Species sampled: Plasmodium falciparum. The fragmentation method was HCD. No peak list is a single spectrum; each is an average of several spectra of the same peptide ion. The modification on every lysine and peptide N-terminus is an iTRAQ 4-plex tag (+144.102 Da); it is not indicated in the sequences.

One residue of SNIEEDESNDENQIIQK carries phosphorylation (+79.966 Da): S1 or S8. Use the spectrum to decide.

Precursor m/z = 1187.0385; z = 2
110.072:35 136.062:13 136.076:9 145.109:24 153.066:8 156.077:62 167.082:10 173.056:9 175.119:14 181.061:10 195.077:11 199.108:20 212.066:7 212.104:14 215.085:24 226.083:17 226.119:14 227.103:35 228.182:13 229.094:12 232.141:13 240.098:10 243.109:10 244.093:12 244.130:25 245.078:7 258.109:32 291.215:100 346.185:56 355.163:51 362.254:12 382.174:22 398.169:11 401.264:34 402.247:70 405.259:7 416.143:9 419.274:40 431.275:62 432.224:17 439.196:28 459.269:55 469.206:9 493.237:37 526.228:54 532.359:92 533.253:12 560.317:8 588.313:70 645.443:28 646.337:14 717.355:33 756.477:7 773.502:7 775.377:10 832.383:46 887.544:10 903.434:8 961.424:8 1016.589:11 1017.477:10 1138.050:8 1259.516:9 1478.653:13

S8, not S1, is consistent with b2+ at 346.185, b3+ at 459.269 and b4+ at 588.313. Position of the modification: S8. Written out: SNIEEDES(+79.97)NDENQIIQK.

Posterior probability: 0.99
Ion assignments:
* 145.11 = intact tag
* 226.08 = internal EN-H2O
* 232.14 = b1+
* 243.11 = internal NQ
* 244.09 = internal EN
* 245.08 = internal ED
* 291.22 = y1+
* 346.19 = b2+
* 401.26 = y2-H2O+
* 402.25 = y2-NH3+
* 419.27 = y2+
* 431.28 = a3+
* 459.27 = b3+
* 532.36 = y3+
* 560.32 = a4+
* 588.31 = b4+
* 645.44 = y4+
* 717.36 = b5+
* 756.48 = y5-NH3+
* 773.50 = y5+
* 832.38 = b6+
* 887.54 = y6+
* 961.42 = b7+
* 1016.59 = y7+
* 1138.05 = prec-H3PO4++
* 1259.52 = b10-H3PO4+